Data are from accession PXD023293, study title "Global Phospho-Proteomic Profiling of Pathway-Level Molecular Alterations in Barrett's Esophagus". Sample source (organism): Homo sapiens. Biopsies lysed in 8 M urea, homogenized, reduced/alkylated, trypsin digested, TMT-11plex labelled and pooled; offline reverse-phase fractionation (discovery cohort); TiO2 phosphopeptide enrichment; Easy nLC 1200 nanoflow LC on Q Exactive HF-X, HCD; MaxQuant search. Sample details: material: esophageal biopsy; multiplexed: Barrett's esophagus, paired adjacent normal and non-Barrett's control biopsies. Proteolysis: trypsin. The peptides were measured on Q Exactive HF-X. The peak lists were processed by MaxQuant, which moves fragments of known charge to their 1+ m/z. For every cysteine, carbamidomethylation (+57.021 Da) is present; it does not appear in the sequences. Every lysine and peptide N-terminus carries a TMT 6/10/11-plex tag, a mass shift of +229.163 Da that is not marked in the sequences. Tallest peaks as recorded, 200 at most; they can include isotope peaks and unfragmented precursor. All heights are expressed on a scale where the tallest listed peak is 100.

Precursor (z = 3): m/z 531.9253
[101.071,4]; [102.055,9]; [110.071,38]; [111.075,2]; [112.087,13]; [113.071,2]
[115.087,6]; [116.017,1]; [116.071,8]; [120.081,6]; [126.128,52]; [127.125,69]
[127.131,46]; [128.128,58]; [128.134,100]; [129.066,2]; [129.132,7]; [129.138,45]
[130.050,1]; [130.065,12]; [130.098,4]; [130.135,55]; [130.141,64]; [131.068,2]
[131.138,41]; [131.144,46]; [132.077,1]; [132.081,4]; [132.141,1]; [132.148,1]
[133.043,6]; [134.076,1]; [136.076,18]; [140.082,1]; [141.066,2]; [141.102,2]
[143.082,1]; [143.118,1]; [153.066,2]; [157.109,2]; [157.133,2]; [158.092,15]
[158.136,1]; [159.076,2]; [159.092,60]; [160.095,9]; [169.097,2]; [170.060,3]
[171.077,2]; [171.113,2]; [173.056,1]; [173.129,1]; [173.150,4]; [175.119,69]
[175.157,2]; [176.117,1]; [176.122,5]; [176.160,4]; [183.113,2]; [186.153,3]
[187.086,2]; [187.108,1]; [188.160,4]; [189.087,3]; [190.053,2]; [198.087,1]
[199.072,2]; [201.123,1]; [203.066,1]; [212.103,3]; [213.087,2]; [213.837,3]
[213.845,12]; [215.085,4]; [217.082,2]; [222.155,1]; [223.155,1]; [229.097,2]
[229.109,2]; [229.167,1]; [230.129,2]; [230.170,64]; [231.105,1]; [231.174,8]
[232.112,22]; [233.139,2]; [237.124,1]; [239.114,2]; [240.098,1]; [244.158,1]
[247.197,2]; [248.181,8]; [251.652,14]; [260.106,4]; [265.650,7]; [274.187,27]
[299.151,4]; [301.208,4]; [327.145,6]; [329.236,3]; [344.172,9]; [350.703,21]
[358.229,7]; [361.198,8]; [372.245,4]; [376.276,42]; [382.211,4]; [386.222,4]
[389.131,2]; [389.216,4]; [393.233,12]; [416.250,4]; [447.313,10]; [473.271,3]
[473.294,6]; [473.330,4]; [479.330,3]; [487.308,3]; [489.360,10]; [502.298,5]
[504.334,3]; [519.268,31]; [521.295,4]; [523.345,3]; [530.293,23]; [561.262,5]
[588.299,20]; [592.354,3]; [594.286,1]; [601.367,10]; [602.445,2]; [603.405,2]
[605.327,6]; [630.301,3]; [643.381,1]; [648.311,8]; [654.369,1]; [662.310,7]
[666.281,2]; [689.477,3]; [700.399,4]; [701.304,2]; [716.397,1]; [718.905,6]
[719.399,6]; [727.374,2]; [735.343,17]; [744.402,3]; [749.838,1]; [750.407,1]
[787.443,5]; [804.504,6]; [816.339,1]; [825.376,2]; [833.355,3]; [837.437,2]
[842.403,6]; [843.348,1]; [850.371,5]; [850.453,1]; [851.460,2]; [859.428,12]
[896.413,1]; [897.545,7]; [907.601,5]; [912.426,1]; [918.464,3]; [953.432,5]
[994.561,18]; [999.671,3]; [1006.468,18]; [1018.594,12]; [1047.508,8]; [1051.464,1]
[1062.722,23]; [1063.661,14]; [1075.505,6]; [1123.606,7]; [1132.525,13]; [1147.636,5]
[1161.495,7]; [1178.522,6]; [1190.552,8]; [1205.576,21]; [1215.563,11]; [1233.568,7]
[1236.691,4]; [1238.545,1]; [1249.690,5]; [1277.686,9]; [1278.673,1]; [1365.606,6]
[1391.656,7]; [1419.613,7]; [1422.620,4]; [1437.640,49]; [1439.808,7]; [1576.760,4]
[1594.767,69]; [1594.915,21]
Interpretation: WGDRDSEGTWR (prob. 99%)
PTMs: only the fixed ones; Chemical formula: C66[13C]4H101N20[15N]O22; Calculated mass: 1592.7535 Da; From protein: Eukaryotic translation initiation factor 3 subunit A (EIF3A, Q14152); Residues: 890-900; Protein's organism: Homo sapiens; Neutral mass: 1592.754 Da
Labelled peaks: 128.134: reporter | 175.119: y_1 | 127.125: reporter | 230.170: whole tag | 130.141: reporter | 159.092: Imm-W | 128.128: reporter | 130.135: reporter | 126.128: reporter | 131.144: reporter | 127.131: reporter | 129.138: reporter | 131.138: reporter | 519.268: y_4 | 1205.576: a_9 | 588.299: b_3 | 1006.468: y_8 | 735.343: y_6 | 158.092: y_1-NH3 | 1132.525: b_8 | 112.087: Imm-R-NH3 | 859.428: b_5 | 1215.563: b_9-H2O | 102.055: Imm-E | 344.172: y_2-NH3 | 160.095: Imm-W isotope | 648.311: y_5 | 361.198: y_2 | 1047.508: a_7 | 231.174: whole tag isotope | 1161.495: y_10-NH3 | 1233.568: b_9 | 129.132: reporter | 842.403: b_5-NH3 | 1178.522: y_10 | 1075.505: b_7 | 850.371: y_7 | 176.122: y_1 isotope | 416.250: b_1 | 744.402: b_4 | 473.271: b_2 | 630.301: y_5-H2O | 157.109: y_1-H2O | 727.374: b_4-NH3 | 389.131: int. DSEG